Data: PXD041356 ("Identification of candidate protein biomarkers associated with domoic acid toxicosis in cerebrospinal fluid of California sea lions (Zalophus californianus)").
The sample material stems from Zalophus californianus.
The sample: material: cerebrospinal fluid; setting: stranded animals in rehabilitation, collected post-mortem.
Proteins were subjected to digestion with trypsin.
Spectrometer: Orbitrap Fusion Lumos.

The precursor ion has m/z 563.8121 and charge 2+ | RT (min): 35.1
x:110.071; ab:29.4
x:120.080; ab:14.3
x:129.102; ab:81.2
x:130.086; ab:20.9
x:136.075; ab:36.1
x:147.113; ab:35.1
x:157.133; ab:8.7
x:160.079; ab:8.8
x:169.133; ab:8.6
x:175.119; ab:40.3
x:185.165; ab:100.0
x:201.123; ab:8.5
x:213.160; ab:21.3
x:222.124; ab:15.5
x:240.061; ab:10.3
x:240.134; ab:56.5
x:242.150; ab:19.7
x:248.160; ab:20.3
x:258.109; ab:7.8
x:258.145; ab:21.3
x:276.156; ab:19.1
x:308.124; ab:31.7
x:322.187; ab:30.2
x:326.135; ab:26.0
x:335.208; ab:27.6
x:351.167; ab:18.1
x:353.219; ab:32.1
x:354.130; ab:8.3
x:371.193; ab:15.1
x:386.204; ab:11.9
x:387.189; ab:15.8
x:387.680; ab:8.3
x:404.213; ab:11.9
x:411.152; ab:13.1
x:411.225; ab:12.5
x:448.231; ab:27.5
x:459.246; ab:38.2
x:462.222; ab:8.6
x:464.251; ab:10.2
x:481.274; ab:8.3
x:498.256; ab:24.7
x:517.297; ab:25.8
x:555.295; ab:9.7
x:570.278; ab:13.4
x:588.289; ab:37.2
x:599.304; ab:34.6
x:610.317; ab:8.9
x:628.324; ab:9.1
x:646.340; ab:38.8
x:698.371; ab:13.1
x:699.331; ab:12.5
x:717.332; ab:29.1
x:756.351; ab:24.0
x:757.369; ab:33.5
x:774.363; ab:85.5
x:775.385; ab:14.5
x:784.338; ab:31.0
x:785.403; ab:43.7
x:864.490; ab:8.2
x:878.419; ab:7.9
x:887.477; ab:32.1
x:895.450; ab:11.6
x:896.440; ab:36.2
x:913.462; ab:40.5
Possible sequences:
1. (-17.03)-QKLQELQEK (very strong)
PTMs: cyclisation to pyroglutamate on the N-terminus; Share of listed intensity explained: 35%; Cleavages seen: 7 of 8; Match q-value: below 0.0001; From protein: Apolipoprotein A-I (APOA1, A0A6J2BWZ3); Protein positions: 155-163; Residues the ladder does not order: Q1-K2
Interpreted peaks: 147.11 is y1, 276.16 is y2, 404.21 is y3, 517.30 is y4, 646.34 is y5, 887.48 is y7, 240.13 is b2, 353.22 is b3, 481.27 is b4, 610.32 is b5, 129.10 is y1-H2O, 130.09 is y1-NH3, 258.15 is y2-H2O, 386.20 is y3-H2O, 387.19 is y3-NH3, 628.32 is y5-H2O, 757.37 is y6-NH3, 222.12 is b2-H2O, 335.21 is b3-H2O, 464.25 is b4-NH3, 555.30 is p-NH3++, 371.19 is internal LQE
Further peaks fit a co-eluting peptide: VIQSVTSYTK (2+, m/z 563.31): 213.16 is b2, 248.16 is y2, 411.23 is y3, 498.26 is y4, 599.30 is y5, 698.37 is y6, 785.40 is y7, 913.46 is y8